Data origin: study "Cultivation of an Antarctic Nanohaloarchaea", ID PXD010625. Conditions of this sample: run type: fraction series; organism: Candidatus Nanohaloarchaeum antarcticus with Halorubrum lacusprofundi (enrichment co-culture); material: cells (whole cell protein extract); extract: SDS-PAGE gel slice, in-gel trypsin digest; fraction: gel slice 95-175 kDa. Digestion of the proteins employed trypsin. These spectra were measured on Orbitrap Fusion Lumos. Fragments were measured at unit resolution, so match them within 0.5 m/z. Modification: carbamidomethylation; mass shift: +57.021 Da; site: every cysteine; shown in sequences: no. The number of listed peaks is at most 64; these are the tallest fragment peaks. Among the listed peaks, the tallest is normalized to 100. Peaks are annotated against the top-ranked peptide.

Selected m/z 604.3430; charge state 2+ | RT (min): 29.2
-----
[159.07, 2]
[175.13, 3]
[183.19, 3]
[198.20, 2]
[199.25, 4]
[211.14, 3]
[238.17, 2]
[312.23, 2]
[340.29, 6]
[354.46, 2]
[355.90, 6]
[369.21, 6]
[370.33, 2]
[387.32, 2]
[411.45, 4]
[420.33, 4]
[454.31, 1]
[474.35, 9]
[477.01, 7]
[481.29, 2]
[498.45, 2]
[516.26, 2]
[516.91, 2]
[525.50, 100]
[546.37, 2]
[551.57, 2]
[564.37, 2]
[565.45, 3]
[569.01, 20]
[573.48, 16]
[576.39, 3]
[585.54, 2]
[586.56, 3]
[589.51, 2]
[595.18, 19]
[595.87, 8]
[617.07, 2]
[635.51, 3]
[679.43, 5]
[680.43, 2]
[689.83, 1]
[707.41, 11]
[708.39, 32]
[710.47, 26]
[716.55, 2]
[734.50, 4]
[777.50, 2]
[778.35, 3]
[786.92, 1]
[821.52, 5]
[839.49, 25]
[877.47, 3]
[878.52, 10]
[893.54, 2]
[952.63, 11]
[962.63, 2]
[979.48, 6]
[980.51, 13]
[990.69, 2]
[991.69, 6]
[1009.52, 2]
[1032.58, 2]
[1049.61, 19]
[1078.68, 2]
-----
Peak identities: 175.13 [y1+ +R], 387.32 [y3+ +LV], 474.35 [y4+ +S], 573.48 [y5+ +V], 710.47 [y6+ +H], 355.90 [y6++], 839.49 [y7+ +E], 420.33 [y7++], 952.63 [y8+ +L], 477.01 [y8++], 1049.61 [y9+ +P], 525.50 [y9++], 569.01 [y10++ +S], 369.21 [b4+], 734.50 [b7+ +EHV], 238.17 [b3-H2O+], 481.29 [b5-NH3+], 595.18 [prec-H2O++]
Peptide matches:
#1 ASPLEHVSLVR 99%
Calculated monoisotopic mass: 1206.6721 Da
Precursor error: -0.5 ppm
Matched intensity: 61%